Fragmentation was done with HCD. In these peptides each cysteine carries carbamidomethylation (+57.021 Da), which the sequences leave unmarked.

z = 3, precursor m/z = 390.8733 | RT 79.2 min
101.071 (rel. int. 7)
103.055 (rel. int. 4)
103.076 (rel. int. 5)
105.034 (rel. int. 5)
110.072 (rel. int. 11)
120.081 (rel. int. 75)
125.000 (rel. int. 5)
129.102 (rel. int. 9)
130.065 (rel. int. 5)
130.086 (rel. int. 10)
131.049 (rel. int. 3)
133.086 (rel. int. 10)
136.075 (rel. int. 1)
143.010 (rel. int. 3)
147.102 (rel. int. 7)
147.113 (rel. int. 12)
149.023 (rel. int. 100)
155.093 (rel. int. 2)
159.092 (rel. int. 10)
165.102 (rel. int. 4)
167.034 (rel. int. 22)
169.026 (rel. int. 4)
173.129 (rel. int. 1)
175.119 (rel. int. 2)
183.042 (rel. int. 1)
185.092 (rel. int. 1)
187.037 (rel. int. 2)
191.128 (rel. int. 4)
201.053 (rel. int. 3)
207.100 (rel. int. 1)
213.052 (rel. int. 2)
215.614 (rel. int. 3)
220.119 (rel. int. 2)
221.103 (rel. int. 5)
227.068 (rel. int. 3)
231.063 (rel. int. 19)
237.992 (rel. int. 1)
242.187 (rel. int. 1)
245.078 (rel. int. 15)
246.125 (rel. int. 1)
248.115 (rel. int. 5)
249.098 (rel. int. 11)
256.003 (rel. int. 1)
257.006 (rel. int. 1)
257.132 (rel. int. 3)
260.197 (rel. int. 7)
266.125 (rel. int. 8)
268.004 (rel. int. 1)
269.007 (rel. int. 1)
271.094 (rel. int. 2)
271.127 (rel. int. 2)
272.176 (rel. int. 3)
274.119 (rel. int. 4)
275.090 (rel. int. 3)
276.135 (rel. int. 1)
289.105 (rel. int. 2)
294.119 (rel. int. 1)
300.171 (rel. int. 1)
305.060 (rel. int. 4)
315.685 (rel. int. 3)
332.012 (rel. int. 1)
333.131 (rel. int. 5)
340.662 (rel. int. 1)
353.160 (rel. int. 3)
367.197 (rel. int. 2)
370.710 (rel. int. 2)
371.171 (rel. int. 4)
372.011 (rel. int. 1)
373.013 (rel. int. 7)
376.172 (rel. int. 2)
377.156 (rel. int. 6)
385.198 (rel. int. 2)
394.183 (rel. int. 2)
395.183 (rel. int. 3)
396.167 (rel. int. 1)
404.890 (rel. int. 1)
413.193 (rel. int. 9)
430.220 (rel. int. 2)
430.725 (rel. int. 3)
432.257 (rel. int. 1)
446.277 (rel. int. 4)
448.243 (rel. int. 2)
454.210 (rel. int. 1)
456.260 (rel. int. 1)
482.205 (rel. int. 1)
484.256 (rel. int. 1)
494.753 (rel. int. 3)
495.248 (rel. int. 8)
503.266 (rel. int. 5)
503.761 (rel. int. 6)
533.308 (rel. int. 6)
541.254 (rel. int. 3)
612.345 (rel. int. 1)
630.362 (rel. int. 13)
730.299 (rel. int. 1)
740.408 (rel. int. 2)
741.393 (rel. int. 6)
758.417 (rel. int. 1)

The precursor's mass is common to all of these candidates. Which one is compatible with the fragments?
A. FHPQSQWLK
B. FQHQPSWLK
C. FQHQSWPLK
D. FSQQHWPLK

B, which is FQHQPSWLK.

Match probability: 0.99
Annotated peaks: 147.113 y1 +K; 260.197 y2 +L; 446.277 y3 +W; 533.308 y4 +S; 630.362 y5 +P; 315.685 y5++; 758.417 y6 +Q; 448.243 y7++ +H; 276.135 b2 +FQ; 413.193 b3 +H; 207.100 b3++; 541.254 b4 +Q; 271.127 b4++; 129.102 y1-H2O; 130.086 y1-NH3; 242.187 y2-H2O; 612.345 y5-H2O; 740.408 y6-H2O; 741.393 y6-NH3; 370.710 y6-H2O++; 503.266 y8-H2O++; 503.761 y8-NH3++; 395.183 b3-H2O; 396.167 b3-NH3; 385.198 prec-NH3+++; 353.160 int. PSW-H2O; 371.171 int. PSW; 394.183 int. QHQ; 484.256 int. PSWL; 101.071 Q immonium; 110.072 H immonium; 120.081 F immonium; 159.092 W immonium